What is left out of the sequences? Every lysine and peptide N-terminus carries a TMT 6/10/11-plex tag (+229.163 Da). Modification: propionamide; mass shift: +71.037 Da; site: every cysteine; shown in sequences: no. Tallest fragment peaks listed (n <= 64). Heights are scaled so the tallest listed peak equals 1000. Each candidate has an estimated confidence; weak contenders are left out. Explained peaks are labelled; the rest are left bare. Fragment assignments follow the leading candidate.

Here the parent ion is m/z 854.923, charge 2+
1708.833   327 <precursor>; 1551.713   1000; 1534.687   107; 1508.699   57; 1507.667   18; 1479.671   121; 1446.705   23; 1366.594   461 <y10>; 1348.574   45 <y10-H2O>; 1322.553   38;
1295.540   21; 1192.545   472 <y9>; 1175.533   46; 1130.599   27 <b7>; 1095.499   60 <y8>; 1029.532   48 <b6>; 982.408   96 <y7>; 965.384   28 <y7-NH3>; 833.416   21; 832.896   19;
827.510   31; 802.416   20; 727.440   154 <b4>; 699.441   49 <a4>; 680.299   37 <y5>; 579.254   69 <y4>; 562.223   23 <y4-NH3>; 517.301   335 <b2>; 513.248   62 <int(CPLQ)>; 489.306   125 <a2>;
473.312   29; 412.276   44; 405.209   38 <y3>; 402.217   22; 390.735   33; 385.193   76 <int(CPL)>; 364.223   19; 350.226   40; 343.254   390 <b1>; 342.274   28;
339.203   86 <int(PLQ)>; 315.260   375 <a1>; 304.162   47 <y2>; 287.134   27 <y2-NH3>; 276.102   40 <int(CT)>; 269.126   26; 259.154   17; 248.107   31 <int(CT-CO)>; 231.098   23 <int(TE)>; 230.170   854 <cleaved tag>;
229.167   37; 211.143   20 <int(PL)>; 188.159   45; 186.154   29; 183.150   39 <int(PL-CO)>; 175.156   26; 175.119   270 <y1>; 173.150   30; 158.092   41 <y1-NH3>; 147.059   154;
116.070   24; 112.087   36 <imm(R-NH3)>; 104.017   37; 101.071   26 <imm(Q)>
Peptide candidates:
1) ICPLQCTCTER (prob. 0.99)
Bond coverage: 9 of 10 | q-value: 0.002 | Protein's organism: Mus musculus | Neutral mass: 1707.831 Da | Order not fixed by the main ion series: Q5-C6

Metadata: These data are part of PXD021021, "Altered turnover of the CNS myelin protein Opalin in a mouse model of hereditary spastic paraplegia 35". The origin of the sample is Mus musculus. Sample details: material: brain myelin; mixed conditions: wild type and FA2H knockout at 6, 13 and 17 months. Digest: trypsin. MS/MS acquired on LTQ Orbitrap Velos. Charge deconvolution was applied to those fragments whose charge was readable.